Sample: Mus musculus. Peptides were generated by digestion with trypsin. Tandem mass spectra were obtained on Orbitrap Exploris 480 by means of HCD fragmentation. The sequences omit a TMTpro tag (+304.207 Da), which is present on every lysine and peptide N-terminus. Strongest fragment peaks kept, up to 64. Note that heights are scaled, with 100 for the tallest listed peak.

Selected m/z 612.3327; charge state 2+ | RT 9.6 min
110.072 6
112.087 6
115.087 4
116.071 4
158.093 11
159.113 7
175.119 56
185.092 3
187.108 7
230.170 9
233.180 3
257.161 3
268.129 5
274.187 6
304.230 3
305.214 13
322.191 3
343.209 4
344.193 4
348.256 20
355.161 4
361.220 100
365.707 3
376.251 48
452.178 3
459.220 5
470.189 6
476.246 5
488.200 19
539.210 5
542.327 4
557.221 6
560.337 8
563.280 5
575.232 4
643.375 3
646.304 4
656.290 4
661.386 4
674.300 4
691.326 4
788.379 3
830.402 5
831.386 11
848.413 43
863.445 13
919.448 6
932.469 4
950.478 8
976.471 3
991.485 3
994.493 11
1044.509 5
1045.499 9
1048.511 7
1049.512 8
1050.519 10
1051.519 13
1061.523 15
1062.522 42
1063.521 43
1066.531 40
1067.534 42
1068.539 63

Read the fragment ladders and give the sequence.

Precursor (2+) at m/z 612.3327: neutral mass 1222.651 Da.

From a start of water plus a proton (19.018), the y ions read from the C-terminal end:
y1 175.119: +156.101 = R
y2 274.187: +99.068 = V
y3 361.220: +87.033 = S
y4 476.246: +115.026 = D
y5 563.280: +87.034 = S
y? 848.413: +285.133 = a gap (could be E + R, or V + W, in either order)
Last y -> MH+ (whole peptide): 375.25 = A with the terminal +304.21

b series | from N-terminus | start H+ (1.007):
b1 376.251: +375.244 = A with the terminal +304.21
b3 560.337: +184.086 = a gap (could be P + S, in either order)
b4 661.386: +101.049 = T
b6 863.445: +202.059 = a gap (could be A + M, or C + V, or D + S, in either order)
b7 950.478: +87.033 = S
The last b ion falls 255.17 short of MH+ minus water, which corresponds to a gap (could be R + V, in either order)

So far the sequence reads A{184.086}TSDSVR, with masses in place of the unread parts.

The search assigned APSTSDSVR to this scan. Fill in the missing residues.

184.086: PS, 184.085 by calculation
Peptide mass: 1222.648 Da (calculated).

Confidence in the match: 99%
Peaks accounted for: 112.087 imm(R-NH3), 158.093 y1-NH3, 159.113 int(SV-CO), 175.119 y1, 185.092 int(PS), 187.108 int(SV), 257.161 y2-NH3, 274.187 y2, 305.214 tag ion, 343.209 y3-H2O, 344.193 y3-NH3, 348.256 a1, 361.220 y3, 376.251 b1, 459.220 y4-NH3, 476.246 y4, 488.200 int(PSTSD), 542.327 b3-H2O, 560.337 b3, 563.280 y5, 575.232 int(PSTSDS), 643.375 b4-H2O, 661.386 b4, 830.402 y8-H2O, 831.386 y8-NH3, 848.413 y8, 863.445 b6, 932.469 b7-H2O, 950.478 b7